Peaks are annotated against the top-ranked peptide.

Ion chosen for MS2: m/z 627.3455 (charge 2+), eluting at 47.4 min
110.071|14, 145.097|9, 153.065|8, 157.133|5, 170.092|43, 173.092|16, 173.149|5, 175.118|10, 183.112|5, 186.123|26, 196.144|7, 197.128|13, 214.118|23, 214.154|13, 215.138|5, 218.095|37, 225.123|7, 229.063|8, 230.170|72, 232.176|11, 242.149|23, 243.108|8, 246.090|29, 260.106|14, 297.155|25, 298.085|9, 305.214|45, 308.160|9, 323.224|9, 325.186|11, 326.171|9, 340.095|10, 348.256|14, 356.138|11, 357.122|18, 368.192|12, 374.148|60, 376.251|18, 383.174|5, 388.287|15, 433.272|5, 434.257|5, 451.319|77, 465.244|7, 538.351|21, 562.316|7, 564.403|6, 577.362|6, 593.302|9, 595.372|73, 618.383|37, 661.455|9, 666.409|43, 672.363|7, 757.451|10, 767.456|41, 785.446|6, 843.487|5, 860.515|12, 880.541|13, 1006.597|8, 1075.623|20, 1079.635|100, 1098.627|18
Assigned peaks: 451.319 is y1 +K[TMTpro] | 538.351 is y2 +S | 595.372 is y3 +G | 666.409 is y4 +A | 767.456 is y5 +T | 880.541 is y6 +L | 246.090 is b2 +NM | 374.148 is b3 +Q | 577.362 is y3-H2O | 229.063 is b2-NH3 | 356.138 is b3-H2O | 357.122 is b3-NH3 | 218.095 is a2 | 305.214 is intact tag
Best hit: NMQLTAGSK[TMTpro], very high, 99%
PTMs: a TMTpro tag on K9
Calculated mass: 1252.6770 Da
Error: -0.5 ppm
Bond coverage: 7 of 8
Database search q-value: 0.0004
Precursor neutral mass: 1252.676 Da
Stretches of unproven order: N1-M2

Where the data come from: Species: Mus musculus. Experimental condition: material: chondrocytes; extract: total protein (unenriched); fraction: 10. The protease here was trypsin. The peptides were measured on Orbitrap Fusion Lumos.